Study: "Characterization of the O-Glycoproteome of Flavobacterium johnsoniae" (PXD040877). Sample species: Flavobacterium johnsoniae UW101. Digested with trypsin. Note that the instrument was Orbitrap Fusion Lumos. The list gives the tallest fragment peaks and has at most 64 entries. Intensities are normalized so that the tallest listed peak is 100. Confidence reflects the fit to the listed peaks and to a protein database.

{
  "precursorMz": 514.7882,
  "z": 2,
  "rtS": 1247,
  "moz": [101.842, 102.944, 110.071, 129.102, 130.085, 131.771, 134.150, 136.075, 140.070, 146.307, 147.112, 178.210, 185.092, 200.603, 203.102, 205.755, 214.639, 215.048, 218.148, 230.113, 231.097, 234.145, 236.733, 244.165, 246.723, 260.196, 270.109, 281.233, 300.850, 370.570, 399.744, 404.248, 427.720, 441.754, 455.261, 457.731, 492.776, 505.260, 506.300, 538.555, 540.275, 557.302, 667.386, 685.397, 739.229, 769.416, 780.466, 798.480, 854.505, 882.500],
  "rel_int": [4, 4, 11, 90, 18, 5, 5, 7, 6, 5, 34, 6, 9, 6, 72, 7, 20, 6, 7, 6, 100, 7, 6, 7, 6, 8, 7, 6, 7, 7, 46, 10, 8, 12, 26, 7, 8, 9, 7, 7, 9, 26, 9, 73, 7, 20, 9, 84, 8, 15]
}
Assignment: TEIKH(+15.99)IGSK
Reliability: probable
Molecular formula: C44H77N13O15
Error: -4.2 ppm
Bonds covered: 6 of 8
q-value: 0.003
Precursor neutral mass: 1027.562 Da
Stretches of unproven order: T1-E2, I6-G7
Explained peaks:
- 110.071: imm H
- 129.102: y1-H2O
- 130.085: y1-NH3
- 147.112: y1
- 203.102: a2
- 231.097: b2
- 234.145: y2
- 399.744: y7++
- 404.248: y4
- 455.261: y8-H2O++
- 540.275: y5-NH3
- 557.302: y5
- 667.386: y6-H2O
- 685.397: y6
- 780.466: y7-H2O
- 798.480: y7